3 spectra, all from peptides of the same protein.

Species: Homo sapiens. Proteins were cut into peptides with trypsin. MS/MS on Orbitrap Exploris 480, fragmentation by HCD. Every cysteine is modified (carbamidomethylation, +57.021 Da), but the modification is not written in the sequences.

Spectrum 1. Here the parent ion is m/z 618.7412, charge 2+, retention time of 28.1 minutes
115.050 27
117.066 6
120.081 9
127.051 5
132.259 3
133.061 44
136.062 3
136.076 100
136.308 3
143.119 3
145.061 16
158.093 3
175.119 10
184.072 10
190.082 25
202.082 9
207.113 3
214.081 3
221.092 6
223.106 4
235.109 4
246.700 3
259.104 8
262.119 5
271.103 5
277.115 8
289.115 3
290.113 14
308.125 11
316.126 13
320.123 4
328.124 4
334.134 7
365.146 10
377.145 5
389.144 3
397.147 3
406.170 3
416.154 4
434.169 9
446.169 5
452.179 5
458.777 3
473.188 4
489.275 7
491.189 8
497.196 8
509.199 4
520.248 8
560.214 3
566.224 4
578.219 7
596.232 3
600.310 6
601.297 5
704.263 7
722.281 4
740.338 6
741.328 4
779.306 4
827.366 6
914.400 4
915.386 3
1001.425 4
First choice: GSYGSGGSSYGSGGG
Confidence: high, 99%
Competing matches: none
Fragment assignments:
115.050 27 y2-H2O
117.066 6 a2
120.081 9 unassigned
127.051 5 b2-H2O
132.259 3 unassigned
133.061 44 y2
136.062 3 unassigned
136.076 100 immonium Y
136.308 3 unassigned
143.119 3 unassigned
145.061 16 b2
158.093 3 unassigned
175.119 10 unassigned
184.072 10 internal-GSG-H2O
190.082 25 y3
202.082 9 internal-GSG
207.113 3 unassigned
214.081 3 unassigned
221.092 6 internal-YG
223.106 4 unassigned
235.109 4 unassigned
246.700 3 unassigned
259.104 8 y4-H2O
262.119 5 unassigned
271.103 5 unassigned
277.115 8 y4
289.115 3 internal-SGGS
290.113 14 b3-H2O
308.125 11 b3
316.126 13 y5-H2O
320.123 4 unassigned
328.124 4 unassigned
334.134 7 y5
365.146 10 b4
377.145 5 unassigned
389.144 3 unassigned
397.147 3 unassigned
406.170 3 unassigned
416.154 4 unassigned
434.169 9 b5-H2O
446.169 5 unassigned
452.179 5 b5
458.777 3 unassigned
473.188 4 unassigned
489.275 7 unassigned
491.189 8 b6-H2O
497.196 8 y6
509.199 4 b6
520.248 8 unassigned
560.214 3 unassigned
566.224 4 b7
578.219 7 unassigned
596.232 3 unassigned
600.310 6 unassigned
601.297 5 unassigned
704.263 7 unassigned
722.281 4 b9-H2O
740.338 6 unassigned
741.328 4 unassigned
779.306 4 unassigned
827.366 6 unassigned
914.400 4 unassigned
915.386 3 unassigned
1001.425 4 unassigned

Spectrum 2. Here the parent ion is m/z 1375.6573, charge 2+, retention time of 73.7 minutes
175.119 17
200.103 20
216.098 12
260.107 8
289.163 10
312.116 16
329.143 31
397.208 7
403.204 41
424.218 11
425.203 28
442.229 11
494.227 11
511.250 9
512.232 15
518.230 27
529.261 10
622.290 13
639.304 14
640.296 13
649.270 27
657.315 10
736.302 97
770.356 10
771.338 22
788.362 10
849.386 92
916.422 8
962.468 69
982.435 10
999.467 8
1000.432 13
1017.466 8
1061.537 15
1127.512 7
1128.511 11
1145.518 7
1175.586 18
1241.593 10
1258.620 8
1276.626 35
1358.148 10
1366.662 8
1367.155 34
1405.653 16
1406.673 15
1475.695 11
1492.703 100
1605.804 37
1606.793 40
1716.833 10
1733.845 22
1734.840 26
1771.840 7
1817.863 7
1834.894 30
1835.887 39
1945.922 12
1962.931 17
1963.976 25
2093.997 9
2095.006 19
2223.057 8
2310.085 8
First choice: QAELSQMQTQISETNVILSMDNNR
Confidence: high, 99%
Competing matches: none
Fragment assignments:
175.119 17 y1
200.103 20 b2
216.098 12 internal-SQ
260.107 8 internal-QM
289.163 10 y2
312.116 16 b3-NH3
329.143 31 b3
397.208 7 unassigned
403.204 41 y3
424.218 11 b4-H2O
425.203 28 b4-NH3
442.229 11 b4
494.227 11 unassigned
511.250 9 b5-H2O
512.232 15 b5-NH3
518.230 27 y4
529.261 10 b5
622.290 13 unassigned
639.304 14 b6-H2O
640.296 13 b6-NH3
649.270 27 y5
657.315 10 b6
736.302 97 y6
770.356 10 b7-H2O
771.338 22 b7-NH3
788.362 10 b7
849.386 92 y7
916.422 8 b8
962.468 69 y8
982.435 10 unassigned
999.467 8 unassigned
1000.432 13 b9-NH3
1017.466 8 b9
1061.537 15 y9
1127.512 7 b10-H2O
1128.511 11 unassigned
1145.518 7 b10
1175.586 18 y10
1241.593 10 b11-NH3
1258.620 8 b11
1276.626 35 y11
1358.148 10 unassigned
1366.662 8 parent-H2O^2
1367.155 34 parent-NH3^2
1405.653 16 unassigned
1406.673 15 unassigned
1475.695 11 unassigned
1492.703 100 y13
1605.804 37 y14
1606.793 40 unassigned
1716.833 10 y15-NH3
1733.845 22 y15
1734.840 26 y15 isotope
1771.840 7 unassigned
1817.863 7 y16-NH3
1834.894 30 y16
1835.887 39 y16 isotope
1945.922 12 y17-NH3
1962.931 17 y17
1963.976 25 unassigned
2093.997 9 y18
2095.006 19 y18 isotope
2223.057 8 unassigned
2310.085 8 unassigned

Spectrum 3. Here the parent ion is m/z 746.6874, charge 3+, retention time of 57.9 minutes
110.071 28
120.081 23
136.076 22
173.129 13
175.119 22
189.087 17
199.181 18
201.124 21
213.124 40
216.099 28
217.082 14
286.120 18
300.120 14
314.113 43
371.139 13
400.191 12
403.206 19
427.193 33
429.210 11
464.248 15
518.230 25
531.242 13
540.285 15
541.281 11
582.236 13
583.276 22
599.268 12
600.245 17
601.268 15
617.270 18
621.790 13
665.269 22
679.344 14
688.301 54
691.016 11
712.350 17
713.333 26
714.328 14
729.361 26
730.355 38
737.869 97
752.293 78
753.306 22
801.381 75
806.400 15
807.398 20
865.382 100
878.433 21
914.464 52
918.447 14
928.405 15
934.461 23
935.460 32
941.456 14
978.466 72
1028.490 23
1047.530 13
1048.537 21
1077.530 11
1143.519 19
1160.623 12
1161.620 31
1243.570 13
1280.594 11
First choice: QMQTQISETNVILSM(ox)DNNR
Confidence: high, 99%
Competing matches: none
Fragment assignments:
110.071 28 unassigned
120.081 23 unassigned
136.076 22 unassigned
173.129 13 unassigned
175.119 22 y1
189.087 17 unassigned
199.181 18 unassigned
201.124 21 unassigned
213.124 40 unassigned
216.099 28 unassigned
217.082 14 unassigned
286.120 18 unassigned
300.120 14 unassigned
314.113 43 unassigned
371.139 13 b3-NH3
400.191 12 unassigned
403.206 19 y3
427.193 33 unassigned
429.210 11 unassigned
464.248 15 unassigned
518.230 25 y4
531.242 13 unassigned
540.285 15 unassigned
541.281 11 unassigned
582.236 13 unassigned
583.276 22 unassigned
599.268 12 unassigned
600.245 17 b5-NH3
601.268 15 y5-CH4SO
617.270 18 b5
621.790 13 unassigned
665.269 22 y5
679.344 14 unassigned
688.301 54 y6-CH4SO
691.016 11 unassigned
712.350 17 b6-H2O
713.333 26 b6-NH3
714.328 14 unassigned
729.361 26 unassigned
730.355 38 b6
737.869 97 unassigned
752.293 78 y6
753.306 22 unassigned
801.381 75 y7-CH4SO
806.400 15 unassigned
807.398 20 unassigned
865.382 100 y7
878.433 21 unassigned
914.464 52 y8-CH4SO
918.447 14 unassigned
928.405 15 unassigned
934.461 23 unassigned
935.460 32 unassigned
941.456 14 unassigned
978.466 72 y8
1028.490 23 unassigned
1047.530 13 unassigned
1048.537 21 unassigned
1077.530 11 y9
1143.519 19 b10-H2O
1160.623 12 unassigned
1161.620 31 unassigned
1243.570 13 b11-NH3
1280.594 11 unassigned

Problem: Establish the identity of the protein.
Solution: Keratin, type II cytoskeletal 1 (KRT1, P04264).

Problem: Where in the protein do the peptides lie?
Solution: QAELSQMQTQISETNVILSMDNNR (320-343), QMQTQISETNVILSMDNNR (325-343), GSYGSGGSSYGSGGG (550-564).

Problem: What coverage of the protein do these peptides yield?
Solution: 6% (39 of 644 residues).